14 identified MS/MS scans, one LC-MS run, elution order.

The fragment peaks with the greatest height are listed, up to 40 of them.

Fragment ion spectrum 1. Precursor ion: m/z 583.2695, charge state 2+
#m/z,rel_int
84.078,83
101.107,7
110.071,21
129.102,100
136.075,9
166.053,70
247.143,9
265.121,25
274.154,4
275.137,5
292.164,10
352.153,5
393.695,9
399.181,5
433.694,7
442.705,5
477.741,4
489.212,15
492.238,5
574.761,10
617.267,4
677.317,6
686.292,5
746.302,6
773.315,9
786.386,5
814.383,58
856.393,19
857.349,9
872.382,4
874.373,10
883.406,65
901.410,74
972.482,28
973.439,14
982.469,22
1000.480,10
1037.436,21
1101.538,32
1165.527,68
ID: KYQEQHSVM[+15.9949], 0.99
Theoretical neutral mass: 1164.5234 Da
Protein: Peroxisomal biogenesis factor 19 (PEX19, P40855)
Protein positions: 217-225
Assigned peaks:
a1+: 101.107
Imm-H: 110.071
Imm-Y: 136.075
y1+: 166.053
y2+: 265.121
b2-H2O+: 274.154
b4++: 275.137
b2+: 292.164
y3+: 352.153
b6-NH3++: 399.181
b7-NH3++: 442.705
y4+: 489.212
b8-NH3++: 492.238
parent-NH3++: 574.761
y5+: 617.267
b5+: 677.317
y6+: 746.302
a6+: 786.386
b6+: 814.383
y7-NH3+: 857.349
y7+: 874.373
b7-H2O+: 883.406
b7+: 901.410
a8+: 972.482
y8-CH4SO+: 973.439
b8-H2O+: 982.469
b8+: 1000.480
y8+: 1037.436
parent+: 1165.527

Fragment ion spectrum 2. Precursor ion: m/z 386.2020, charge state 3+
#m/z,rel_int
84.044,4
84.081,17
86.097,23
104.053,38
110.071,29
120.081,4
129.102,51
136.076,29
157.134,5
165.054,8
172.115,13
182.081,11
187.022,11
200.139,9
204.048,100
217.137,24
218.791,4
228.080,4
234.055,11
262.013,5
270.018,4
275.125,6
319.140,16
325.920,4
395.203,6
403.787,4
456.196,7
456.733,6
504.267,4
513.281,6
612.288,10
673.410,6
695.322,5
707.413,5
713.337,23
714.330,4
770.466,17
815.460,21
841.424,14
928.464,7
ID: MLAKTGVHHY, 0.99
Theoretical neutral mass: 1155.5859 Da
Protein: Large ribosomal subunit protein eL30 (RPL30, P62888)
Protein positions: 65-74
Assigned peaks:
Imm-K-NH3: 84.081
Imm-L/I: 86.097
Imm-M: 104.053
Imm-H: 110.071
Imm-Y: 136.076
y1+: 182.081
internal-AK: 200.139
a2+: 217.137
internal-HH: 275.125
y2+: 319.140
internal-TGVH: 395.203
y3+: 456.196
y8++: 456.733
y9-H2O++: 504.267
y9++: 513.281
y5+: 612.288
y6-H2O+: 695.322
y6+: 713.337
y7+: 841.424

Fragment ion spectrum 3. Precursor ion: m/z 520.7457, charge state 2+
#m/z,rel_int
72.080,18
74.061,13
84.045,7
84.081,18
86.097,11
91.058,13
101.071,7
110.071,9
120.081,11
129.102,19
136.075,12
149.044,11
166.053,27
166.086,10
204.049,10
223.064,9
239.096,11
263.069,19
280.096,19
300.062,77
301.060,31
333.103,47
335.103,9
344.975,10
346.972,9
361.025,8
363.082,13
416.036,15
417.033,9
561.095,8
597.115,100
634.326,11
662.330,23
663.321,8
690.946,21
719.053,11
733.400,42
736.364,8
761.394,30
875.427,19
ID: APRSSYVNM[+15.9949], 0.90
Theoretical neutral mass: 1039.4757 Da
Protein: Protein bicaudal C homolog 1 (BICC1, Q9H694)
Protein positions: 718-726
Assigned peaks:
Imm-V: 72.080
Imm-Y: 136.075
y1+: 166.053
y2-NH3+: 263.069
y2+: 280.096
a6+: 634.326
b6+: 662.330
a7+: 733.400
b7+: 761.394
b8+: 875.427

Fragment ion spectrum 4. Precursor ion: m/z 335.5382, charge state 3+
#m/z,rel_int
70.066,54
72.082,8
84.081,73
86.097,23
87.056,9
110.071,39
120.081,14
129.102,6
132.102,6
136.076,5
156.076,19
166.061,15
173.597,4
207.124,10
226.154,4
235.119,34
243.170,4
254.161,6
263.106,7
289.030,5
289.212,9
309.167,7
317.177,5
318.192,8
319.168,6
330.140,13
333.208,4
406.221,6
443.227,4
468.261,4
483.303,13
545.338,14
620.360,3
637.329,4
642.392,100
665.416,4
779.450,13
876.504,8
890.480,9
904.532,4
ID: KPHPSRGLL, 0.99
Theoretical neutral mass: 1003.5927 Da
Protein: Mitogen-activated protein kinase kinase kinase 12 (MAP3K12, Q12852)
Protein positions: 473-481
Assigned peaks:
Imm-P: 70.066
Imm-K-NH3: 84.081
Imm-L/I: 86.097
Imm-H: 110.071
y1+: 132.102
b3-NH3++: 173.597
internal-PH-CO: 207.124
b2+: 226.154
internal-PH: 235.119
y5+: 545.338
y6+: 642.392
y7+: 779.450
y8+: 876.504

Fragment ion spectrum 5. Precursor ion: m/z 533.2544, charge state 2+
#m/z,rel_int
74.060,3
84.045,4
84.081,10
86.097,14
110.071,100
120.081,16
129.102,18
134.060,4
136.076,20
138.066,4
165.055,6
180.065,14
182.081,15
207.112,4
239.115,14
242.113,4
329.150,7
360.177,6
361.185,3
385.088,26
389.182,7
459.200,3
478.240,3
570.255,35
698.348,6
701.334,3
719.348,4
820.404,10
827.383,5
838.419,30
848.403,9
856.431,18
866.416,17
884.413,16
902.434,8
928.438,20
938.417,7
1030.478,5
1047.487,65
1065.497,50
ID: HTEKPGSFY, 0.99
Theoretical neutral mass: 1064.4927 Da
Protein: Centrosome-associated protein ALMS1 (ALMS1, Q8TCU4)
Protein positions: 1431-1439
Assigned peaks:
Imm-T: 74.060
Imm-E-H2O: 84.045
Imm-K-NH3: 84.081
Imm-H: 110.071
Imm-F: 120.081
Imm-Y: 136.076
y1+: 182.081
b2+: 239.115
internal-PGS: 242.113
y2+: 329.150
b7-H2O++: 360.177
internal-PGSF: 389.182
b4-H2O+: 478.240
y5+: 570.255
y6+: 698.348
b7-H2O+: 719.348
y7+: 827.383
a8+: 856.431
b8-H2O+: 866.416
b8+: 884.413
y8+: 928.438
parent+: 1065.497

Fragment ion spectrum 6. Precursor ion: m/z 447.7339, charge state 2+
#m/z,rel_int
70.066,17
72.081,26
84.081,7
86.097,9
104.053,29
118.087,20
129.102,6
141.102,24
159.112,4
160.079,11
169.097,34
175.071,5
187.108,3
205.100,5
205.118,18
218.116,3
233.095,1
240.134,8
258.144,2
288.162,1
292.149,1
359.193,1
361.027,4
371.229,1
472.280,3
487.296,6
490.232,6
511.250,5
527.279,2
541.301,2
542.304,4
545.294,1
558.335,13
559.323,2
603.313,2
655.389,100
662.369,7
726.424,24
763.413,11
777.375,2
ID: MTKEISSV, 0.99
Theoretical neutral mass: 893.4528 Da
Protein: DNA-dependent protein kinase catalytic subunit (PRKDC, P78527)
Protein positions: 3483-3490
Assigned peaks:
Imm-V: 72.081
Imm-K-NH3: 84.081
Imm-L/I: 86.097
Imm-M: 104.053
y1+: 118.087
y2-H2O+: 187.108
a2+: 205.100
y2+: 205.118
b2+: 233.095
y3+: 292.149
internal-TKE: 359.193
internal-KEI: 371.229
b4+: 490.232
b5+: 603.313
y6+: 662.369
y7+: 763.413
b7+: 777.375

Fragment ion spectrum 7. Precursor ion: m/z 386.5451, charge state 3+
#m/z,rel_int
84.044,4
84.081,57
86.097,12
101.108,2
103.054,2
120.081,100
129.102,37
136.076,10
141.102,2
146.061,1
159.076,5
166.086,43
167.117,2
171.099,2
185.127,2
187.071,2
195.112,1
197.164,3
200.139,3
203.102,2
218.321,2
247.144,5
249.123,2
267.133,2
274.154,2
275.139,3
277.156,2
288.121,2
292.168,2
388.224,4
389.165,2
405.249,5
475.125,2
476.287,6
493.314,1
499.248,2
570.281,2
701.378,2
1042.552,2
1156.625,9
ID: KYLAKTGETF, 0.99
Theoretical neutral mass: 1156.6128 Da
Protein: Dedicator of cytokinesis protein 1 (DOCK1, Q14185)
Protein positions: 1161-1170
Assigned peaks:
Imm-E-H2O: 84.044
Imm-K-NH3: 84.081
Imm-L/I: 86.097
a1+: 101.108
Imm-F: 120.081
Imm-Y: 136.076
internal-TG: 159.076
y1+: 166.086
internal-LA: 185.127
internal-GE: 187.071
internal-AK: 200.139
y2-H2O+: 249.123
y2+: 267.133
b2-H2O+: 274.154
b2-NH3+: 275.139
internal-YL: 277.156
internal-TGE: 288.121
b2+: 292.168
b3-NH3+: 388.224
internal-TGET: 389.165
b3+: 405.249
b4+: 476.287

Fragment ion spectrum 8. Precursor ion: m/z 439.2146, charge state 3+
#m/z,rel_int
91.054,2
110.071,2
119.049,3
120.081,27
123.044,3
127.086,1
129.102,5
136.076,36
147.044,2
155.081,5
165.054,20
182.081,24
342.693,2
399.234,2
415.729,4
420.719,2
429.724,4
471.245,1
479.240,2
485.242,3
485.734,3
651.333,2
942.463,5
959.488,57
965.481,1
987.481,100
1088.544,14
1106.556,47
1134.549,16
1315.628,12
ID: RLEERSSEFY, 0.99
Theoretical neutral mass: 1314.6204 Da
Protein: MICOS complex subunit MIC19 (CHCHD3, Q9NX63)
Protein positions: 147-156
Assigned peaks:
Imm-F: 120.081
b2-NH3++: 127.086
Imm-Y: 136.076
y1+: 182.081
b5++: 342.693
b3+: 399.234
b7-H2O++: 420.719
b7++: 429.724
b8-H2O++: 485.242
b8-NH3++: 485.734
a8+: 959.488
b8+: 987.481
a9+: 1106.556
b9+: 1134.549
parent+: 1315.628

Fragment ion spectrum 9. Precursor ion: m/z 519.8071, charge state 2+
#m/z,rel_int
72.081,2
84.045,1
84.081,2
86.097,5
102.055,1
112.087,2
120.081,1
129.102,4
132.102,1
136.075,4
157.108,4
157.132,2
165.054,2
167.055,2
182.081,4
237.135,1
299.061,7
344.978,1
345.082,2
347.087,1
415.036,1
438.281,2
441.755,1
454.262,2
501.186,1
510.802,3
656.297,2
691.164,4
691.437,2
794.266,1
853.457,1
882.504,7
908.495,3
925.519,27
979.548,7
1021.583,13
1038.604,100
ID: RPALPRSEL, 0.90
Theoretical neutral mass: 1037.5982 Da
Protein: Mitogen-activated protein kinase kinase kinase 14 (MAP3K14, Q99558)
Protein positions: 218-226
Assigned peaks:
Imm-E-H2O: 84.045
Imm-L/I: 86.097
Imm-E: 102.055
Imm-R-NH3: 112.087
y1+: 132.102
b2-NH3+: 237.135
b4+: 438.281
y8++: 441.755
b8++: 454.262
parent-H2O++: 510.802
b6+: 691.437
y8+: 882.504
parent+: 1038.604

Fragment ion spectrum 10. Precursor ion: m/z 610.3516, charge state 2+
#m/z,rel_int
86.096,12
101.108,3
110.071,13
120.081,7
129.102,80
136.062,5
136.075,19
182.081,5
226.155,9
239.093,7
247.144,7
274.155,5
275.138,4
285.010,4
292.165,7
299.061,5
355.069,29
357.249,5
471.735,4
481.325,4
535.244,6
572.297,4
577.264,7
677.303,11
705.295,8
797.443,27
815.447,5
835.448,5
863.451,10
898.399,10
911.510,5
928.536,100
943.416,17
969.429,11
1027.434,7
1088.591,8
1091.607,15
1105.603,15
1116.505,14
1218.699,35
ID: KYPNRGFPKI, 0.90
Theoretical neutral mass: 1218.6873 Da
Protein: Methionine synthase (MTR, Q99707)
Protein positions: 987-996
Assigned peaks:
Imm-L/I: 86.096
a1+: 101.108
Imm-F: 120.081
Imm-Y: 136.075
b2-H2O+: 274.155
b2-NH3+: 275.138
b2+: 292.165
y3+: 357.249
internal-PNRGF: 572.297
b7+: 863.451
y8-NH3+: 911.510
y8+: 928.536
b9+: 1088.591
y9+: 1091.607

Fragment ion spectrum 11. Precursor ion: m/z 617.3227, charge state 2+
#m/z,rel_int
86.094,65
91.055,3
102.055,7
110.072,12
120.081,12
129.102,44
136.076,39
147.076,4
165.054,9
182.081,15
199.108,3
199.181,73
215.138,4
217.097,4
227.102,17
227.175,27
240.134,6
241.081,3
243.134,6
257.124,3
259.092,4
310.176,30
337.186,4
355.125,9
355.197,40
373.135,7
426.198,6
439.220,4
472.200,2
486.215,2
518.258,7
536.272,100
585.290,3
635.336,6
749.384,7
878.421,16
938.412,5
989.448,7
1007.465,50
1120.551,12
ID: LLEENVPEKY, 0.99
Theoretical neutral mass: 1232.6289 Da
Protein: PHD finger protein 20 (PHF20, Q9BVI0)
Protein positions: 683-692
Assigned peaks:
Imm-L/I: 86.094
Imm-E: 102.055
Imm-Y: 136.076
y1+: 182.081
internal-PE-CO: 199.108
a2+: 199.181
internal-LE-CO: 215.138
internal-PE: 227.102
b2+: 227.175
internal-EE-H2O: 241.081
internal-LE: 243.134
internal-EE: 259.092
y2+: 310.176
internal-PEK-H2O: 337.186
internal-EEN-H2O: 355.125
internal-PEK: 355.197
internal-EEN: 373.135
y3+: 439.220
internal-EENV: 472.200
internal-LEEN: 486.215
y4-H2O+: 518.258
y4+: 536.272
y5+: 635.336
y6+: 749.384
y7+: 878.421
y8-H2O+: 989.448
y8+: 1007.465
y9+: 1120.551

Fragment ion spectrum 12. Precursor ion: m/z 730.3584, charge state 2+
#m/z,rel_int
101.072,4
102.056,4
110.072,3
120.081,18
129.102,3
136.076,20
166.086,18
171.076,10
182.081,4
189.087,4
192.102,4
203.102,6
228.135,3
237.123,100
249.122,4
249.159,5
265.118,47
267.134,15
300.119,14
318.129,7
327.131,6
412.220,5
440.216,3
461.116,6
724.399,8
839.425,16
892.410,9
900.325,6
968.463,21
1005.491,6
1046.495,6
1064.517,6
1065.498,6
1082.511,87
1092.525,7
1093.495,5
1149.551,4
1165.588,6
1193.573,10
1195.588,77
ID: TYINEDRISTTF, 0.99
Theoretical neutral mass: 1458.6991 Da
Protein: Serine/threonine-protein kinase PLK2 (PLK2, Q9NYY3)
Protein positions: 644-655
Assigned peaks:
Imm-E: 102.056
Imm-F: 120.081
Imm-Y: 136.076
y1+: 166.086
internal-ST-H2O: 171.076
internal-ST: 189.087
internal-TT: 203.102
internal-IN: 228.135
a2+: 237.123
y2-H2O+: 249.122
b2+: 265.118
y2+: 267.134
y6+: 724.399
y7+: 839.425
b7+: 892.410
y8+: 968.463
b8+: 1005.491
y9-H2O+: 1064.517
y9-NH3+: 1065.498
y9+: 1082.511
b9+: 1092.525
a10+: 1165.588
b10+: 1193.573
y10+: 1195.588

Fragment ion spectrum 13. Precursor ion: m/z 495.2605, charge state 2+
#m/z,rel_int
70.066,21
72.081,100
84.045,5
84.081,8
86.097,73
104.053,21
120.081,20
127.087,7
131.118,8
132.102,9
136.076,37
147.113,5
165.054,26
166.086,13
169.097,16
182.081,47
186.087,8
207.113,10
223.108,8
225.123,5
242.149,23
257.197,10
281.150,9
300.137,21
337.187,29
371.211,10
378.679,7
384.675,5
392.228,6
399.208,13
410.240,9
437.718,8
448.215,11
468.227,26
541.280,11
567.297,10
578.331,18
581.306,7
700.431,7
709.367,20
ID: IQPAPAMVY, 0.99
Theoretical neutral mass: 988.5052 Da
Protein: Ovostatin homolog 1 (OVOS1, Q6IE37)
Protein positions: 1164-1172
Assigned peaks:
Imm-P: 70.066
Imm-V: 72.081
Imm-Q-NH3: 84.045
Imm-L/I: 86.097
Imm-M: 104.053
Imm-Y: 136.076
internal-PA: 169.097
y1+: 182.081
b2-NH3+: 225.123
b2+: 242.149
y2+: 281.150
internal-PAM: 300.137
internal-PAPA: 337.187
b4-H2O+: 392.228
internal-PAMV: 399.208
b4+: 410.240
internal-PAPAM: 468.227
internal-PAPAMV: 567.297
b6+: 578.331
b7+: 709.367

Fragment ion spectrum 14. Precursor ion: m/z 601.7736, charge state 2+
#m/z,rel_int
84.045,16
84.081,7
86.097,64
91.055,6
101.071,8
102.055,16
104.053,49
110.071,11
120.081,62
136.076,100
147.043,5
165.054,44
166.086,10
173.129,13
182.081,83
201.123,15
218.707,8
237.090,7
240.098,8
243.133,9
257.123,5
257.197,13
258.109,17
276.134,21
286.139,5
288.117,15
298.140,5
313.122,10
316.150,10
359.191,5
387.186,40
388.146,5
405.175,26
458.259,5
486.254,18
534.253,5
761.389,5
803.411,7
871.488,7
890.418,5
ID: VTDAVFQEMY, 0.99
Theoretical neutral mass: 1201.5325 Da
Protein: Intermembrane lipid transfer protein VPS13A (VPS13A, Q96RL7)
Protein positions: 1497-1506
Assigned peaks:
Imm-E-H2O: 84.045
Imm-Q: 101.071
Imm-E: 102.055
Imm-M: 104.053
Imm-F: 120.081
Imm-Y: 136.076
a2+: 173.129
y1+: 182.081
b2+: 201.123
internal-QE-H2O: 240.098
internal-QE: 258.109
internal-FQ: 276.134
internal-DAV: 286.139
internal-TDA: 288.117
b3-H2O+: 298.140
y2+: 313.122
b3+: 316.150
a4+: 359.191
b4+: 387.186
internal-FQE: 405.175
a5+: 458.259
b5+: 486.254
b7+: 761.389
b8+: 890.418

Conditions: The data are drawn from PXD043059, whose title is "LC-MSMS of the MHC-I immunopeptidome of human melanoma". Organism of origin: Homo sapiens. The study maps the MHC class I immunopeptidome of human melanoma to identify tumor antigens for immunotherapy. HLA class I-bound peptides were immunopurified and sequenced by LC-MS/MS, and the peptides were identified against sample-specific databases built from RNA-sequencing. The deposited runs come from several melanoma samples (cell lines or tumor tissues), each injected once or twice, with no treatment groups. Experimental condition: extract: MHC class I immunoprecipitated peptides. Data were acquired on peptides that had not been treated with a protease. Tandem mass spectra were obtained on orbitrap.